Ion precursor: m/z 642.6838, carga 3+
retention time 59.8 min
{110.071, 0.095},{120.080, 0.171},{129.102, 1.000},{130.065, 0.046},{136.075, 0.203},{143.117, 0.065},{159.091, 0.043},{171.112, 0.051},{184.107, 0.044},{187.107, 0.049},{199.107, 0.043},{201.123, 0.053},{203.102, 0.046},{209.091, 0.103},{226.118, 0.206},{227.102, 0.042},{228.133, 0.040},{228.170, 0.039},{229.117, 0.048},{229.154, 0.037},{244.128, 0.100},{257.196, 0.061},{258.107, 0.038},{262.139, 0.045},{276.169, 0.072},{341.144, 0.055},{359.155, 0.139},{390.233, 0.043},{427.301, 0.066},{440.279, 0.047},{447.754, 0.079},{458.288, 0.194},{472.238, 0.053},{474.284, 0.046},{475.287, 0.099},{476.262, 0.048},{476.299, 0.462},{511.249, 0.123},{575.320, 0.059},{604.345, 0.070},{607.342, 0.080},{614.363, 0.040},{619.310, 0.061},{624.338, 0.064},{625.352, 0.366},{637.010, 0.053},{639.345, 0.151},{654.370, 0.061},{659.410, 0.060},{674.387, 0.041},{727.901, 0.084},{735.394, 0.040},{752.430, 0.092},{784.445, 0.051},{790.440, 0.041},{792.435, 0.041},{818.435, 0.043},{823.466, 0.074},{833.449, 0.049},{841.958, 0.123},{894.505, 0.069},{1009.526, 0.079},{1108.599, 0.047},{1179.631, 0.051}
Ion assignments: [(511.249, "y4+"), (639.345, "y5+"), (752.430, "y6+"), (823.466, "y7+"), (894.505, "y8+"), (447.754, "y8++"), (1009.526, "y9+"), (1108.599, "y10+"), (1179.631, "y11+"), (654.370, "y12++"), (727.901, "y13++"), (784.445, "y14++"), (841.958, "y15++"), (244.128, "b2+"), (359.155, "b3+"), (472.238, "b4+"), (619.310, "b5+"), (818.435, "b7+"), (735.394, "y6-NH3+"), (833.449, "y15-NH3++"), (226.118, "b2-H2O+"), (227.102, "b2-NH3+"), (341.144, "b3-H2O+"), (790.440, "a7+"), (637.010, "prec-NH3+++"), (258.107, "DAA internal"), (120.080, "immonium F"), (136.075, "immonium Y")]
Plausible peptides:
  DKDLFKAVDAALKKYNS [99%]
Mods: none; Elemental formula: C87H140N22O27; Theoretical neutral mass: 1925.0258 Da; Intensity explained: 38%; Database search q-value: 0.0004; Protein: Kininogen-1 (KNG1, P01042); Location: 30-46; Measured neutral mass: 1925.030 Da; Order taken from the database: D1-K2, K14-S17

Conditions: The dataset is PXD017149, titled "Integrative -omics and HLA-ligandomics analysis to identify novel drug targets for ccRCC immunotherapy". Sample from Homo sapiens. Sample conditions: material: tumor tissue; clinical group: clear cell renal cell carcinoma; extract: HLA class II peptides (Tü39 and L243 immunoprecipitation). Take into account that no protease digestion was applied to these peptides. Peptides were fragmented with HCD and the spectra were recorded on LTQ Orbitrap.